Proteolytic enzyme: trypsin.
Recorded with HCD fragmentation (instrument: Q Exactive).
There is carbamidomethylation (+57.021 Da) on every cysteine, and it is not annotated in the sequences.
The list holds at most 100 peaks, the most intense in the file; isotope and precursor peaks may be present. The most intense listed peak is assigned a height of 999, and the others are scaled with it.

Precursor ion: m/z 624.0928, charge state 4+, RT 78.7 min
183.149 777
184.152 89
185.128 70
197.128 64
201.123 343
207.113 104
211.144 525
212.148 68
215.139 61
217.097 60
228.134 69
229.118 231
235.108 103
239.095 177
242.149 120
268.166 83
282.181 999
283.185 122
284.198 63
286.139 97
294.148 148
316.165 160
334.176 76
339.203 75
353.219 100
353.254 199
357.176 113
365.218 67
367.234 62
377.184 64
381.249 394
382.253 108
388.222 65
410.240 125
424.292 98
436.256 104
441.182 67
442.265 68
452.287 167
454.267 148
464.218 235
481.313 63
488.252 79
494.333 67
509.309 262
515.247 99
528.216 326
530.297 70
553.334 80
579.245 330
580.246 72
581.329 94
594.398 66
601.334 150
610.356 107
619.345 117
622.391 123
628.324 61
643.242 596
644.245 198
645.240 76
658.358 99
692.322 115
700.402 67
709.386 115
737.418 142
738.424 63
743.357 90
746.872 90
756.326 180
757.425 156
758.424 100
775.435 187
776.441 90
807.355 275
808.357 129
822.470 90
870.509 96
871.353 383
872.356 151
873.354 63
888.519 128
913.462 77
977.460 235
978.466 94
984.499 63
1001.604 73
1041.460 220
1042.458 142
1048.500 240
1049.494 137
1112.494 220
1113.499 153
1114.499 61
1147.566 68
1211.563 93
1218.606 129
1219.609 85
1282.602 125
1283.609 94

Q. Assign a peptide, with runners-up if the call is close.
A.
- FSVLTAVGLLPIAVAGIDIDSM[Oxidation]M[Oxidation]K, confident

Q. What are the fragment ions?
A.
  294.148 y2 +M[Oxidation]K
  441.182 y3 +M[Oxidation]
  528.216 y4 +S
  643.242 y5 +D
  756.326 y6 +I
  871.353 y7 +D
  1041.460 y9 +GI
  1112.494 y10 +A
  1211.563 y11 +V
  1282.602 y12 +A
  746.872 y14^2 +PI
  235.108 b2 +FS
  334.176 b3 +V
  619.345 b6 +LTA
  775.435 b8 +VG
  888.519 b9 +L
  1001.604 b10 +L
  377.184 y3-CH4SO
  464.218 y4-CH4SO
  579.245 y5-CH4SO
  807.355 y7-CH4SO
  977.460 y9-CH4SO
  1048.500 y10-CH4SO
  1147.566 y11-CH4SO
  1218.606 y12-CH4SO
  217.097 b2-H2O
  316.165 b3-H2O
  530.297 b5-H2O
  601.334 b6-H2O
  700.402 b7-H2O
  757.425 b8-H2O
  870.509 b9-H2O
  207.113 a2
  228.134 int(AVG)
  242.149 int(AVA)
  282.181 int(PIA)
  284.198 int(GLL)
  286.139 int(GID)
  357.176 int(AGID)
  381.249 int(GLLP)
  452.287 int(PIAVA)
  509.309 int(PIAVAG)
  283.185 int(PIA) isotope
  382.253 int(GLLP) isotope
  580.246 y5-CH4SO isotope
  644.245 y5 isotope
  758.424 b8-H2O isotope
  776.441 b8 isotope
  808.357 y7-CH4SO isotope
  872.356 y7 isotope
  873.354 y7 2nd isotope
  978.466 y9-CH4SO isotope
  1042.458 y9 isotope
  1049.494 y10-CH4SO isotope
  1113.499 y10 isotope
  1114.499 y10 2nd isotope
  1219.609 y12-CH4SO isotope
  1283.609 y12 isotope

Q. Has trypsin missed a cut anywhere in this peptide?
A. There are none.